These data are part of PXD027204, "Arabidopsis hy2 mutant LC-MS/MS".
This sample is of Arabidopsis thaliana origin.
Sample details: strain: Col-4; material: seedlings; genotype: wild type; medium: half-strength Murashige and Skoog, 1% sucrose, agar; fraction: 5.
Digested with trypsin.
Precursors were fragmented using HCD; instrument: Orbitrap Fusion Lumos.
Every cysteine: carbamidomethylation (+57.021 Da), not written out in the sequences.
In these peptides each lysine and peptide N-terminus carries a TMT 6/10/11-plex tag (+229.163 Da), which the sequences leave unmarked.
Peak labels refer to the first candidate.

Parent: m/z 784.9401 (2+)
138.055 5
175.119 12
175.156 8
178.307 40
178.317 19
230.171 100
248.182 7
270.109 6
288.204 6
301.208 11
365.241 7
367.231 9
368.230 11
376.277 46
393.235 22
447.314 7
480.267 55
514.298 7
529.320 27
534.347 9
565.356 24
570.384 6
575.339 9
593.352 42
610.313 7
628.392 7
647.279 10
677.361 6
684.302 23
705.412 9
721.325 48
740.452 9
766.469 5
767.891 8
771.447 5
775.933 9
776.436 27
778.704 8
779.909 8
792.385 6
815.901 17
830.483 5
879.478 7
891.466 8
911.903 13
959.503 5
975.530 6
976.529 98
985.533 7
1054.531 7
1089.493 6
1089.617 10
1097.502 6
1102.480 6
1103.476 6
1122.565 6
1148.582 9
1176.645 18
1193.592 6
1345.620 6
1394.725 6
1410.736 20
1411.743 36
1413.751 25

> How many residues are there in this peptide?
Residues: 11.

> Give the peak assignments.
376.277 = y1; 447.314 = y2; 534.347 = y3; 705.412 = y5; 879.478 = y7; 976.529 = y8; 1089.617 = y9; 1176.645 = y10; 393.235 = b1; 480.267 = b2; 593.352 = b3; 1122.565 = b9; 959.503 = y8-NH3; 575.339 = b3-H2O; 365.241 = a1; 565.356 = a3; 775.933 = p-H2O²⁺; 230.171 = cleaved tag

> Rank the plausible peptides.
  YSLPSSGNSAK: 0.99

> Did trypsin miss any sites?
It has none.

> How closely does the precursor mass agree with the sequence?
theoretical_mz=784.9379; error=+2.9 ppm.